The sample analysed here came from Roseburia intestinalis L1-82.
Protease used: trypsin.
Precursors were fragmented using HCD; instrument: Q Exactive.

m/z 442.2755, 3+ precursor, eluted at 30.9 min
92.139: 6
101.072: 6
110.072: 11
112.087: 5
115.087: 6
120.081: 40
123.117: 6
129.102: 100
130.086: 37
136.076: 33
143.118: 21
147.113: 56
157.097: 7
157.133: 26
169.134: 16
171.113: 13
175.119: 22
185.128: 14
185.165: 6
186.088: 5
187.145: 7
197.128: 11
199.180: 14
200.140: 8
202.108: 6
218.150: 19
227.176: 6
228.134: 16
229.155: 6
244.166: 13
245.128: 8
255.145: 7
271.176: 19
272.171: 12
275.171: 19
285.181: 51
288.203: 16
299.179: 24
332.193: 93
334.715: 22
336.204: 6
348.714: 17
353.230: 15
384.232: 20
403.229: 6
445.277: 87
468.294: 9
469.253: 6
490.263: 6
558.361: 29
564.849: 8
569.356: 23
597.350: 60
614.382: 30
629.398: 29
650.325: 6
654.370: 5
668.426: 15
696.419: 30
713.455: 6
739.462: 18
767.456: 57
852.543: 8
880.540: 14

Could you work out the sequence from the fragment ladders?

Taking the precursor at m/z 442.2755 with its charge of 3+, we get a neutral mass of 1323.805 Da.

The y ions, taken from the C-terminus, build up from water plus a proton (19.018):
y1 147.113: +128.095 = K
y2 218.150: +71.037 = A
y3 275.171: +57.021 = G
y4 332.193: +57.022 = G
y5 445.277: +113.084 = L/I
y6 558.361: +113.084 = L/I
y7 629.398: +71.037 = A
Intact peptide (MH+) less the final y ion: 695.41 = an open gap

b-ion series, N-terminus onward, starting at 1.007 (a proton):
b2 197.128: +196.121 = a gap that may be P + V (this step gives no order)
b3 353.230: +156.102 = R
b5 597.350: +244.120 = a gap that may be F + P, or L/I + M (this step gives no order)
b6 696.419: +99.069 = V
b7 767.456: +71.037 = A
b8 880.540: +113.084 = L/I

The steps fix [gap 196.121]R[gap 244.120]VALLGGAK, where a mass stands for residues that they leave open. Mass does not tell L from I, so L stands for either.

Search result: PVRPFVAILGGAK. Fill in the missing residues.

196.121 = PV (calculated 196.121)
244.120 = PF (calculated 244.121)
Total: 1323.803 Da calculated, 1323.805 Da from the precursor.

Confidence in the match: near certain, 99%
Identified fragments: 112.087 [imm. R-NH3]; 120.081 [imm. F]; 129.102 [y(1)-H2O]; 130.086 [y(1)-NH3]; 143.118 [int VA-CO]; 147.113 [y(1)]; 157.133 [int AI-CO]; 169.134 [a(2)]; 171.113 [int VA]; 185.128 [int AI]; 186.088 [int GGA]; 197.128 [b(2)]; 199.180 [int IL-CO]; 200.140 [y(2)-H2O]; 218.150 [y(2)]; 227.176 [int IL]; 228.134 [int LGG]; 245.128 [int PF]; 275.171 [y(3)]; 299.179 [b(5) 2+]; 332.193 [y(4)]; 336.204 [b(3)-NH3]; 348.714 [b(6) 2+]; 353.230 [b(3)]; 384.232 [b(7) 2+]; 445.277 [y(5)]; 558.361 [y(6)]; 564.849 [y(11) 2+]; 569.356 [a(5)]; 597.350 [b(5)]; 614.382 [y(12) 2+]; 629.398 [y(7)]; 668.426 [a(6)]; 696.419 [b(6)]; 739.462 [a(7)]; 767.456 [b(7)]; 852.543 [a(8)]; 880.540 [b(8)]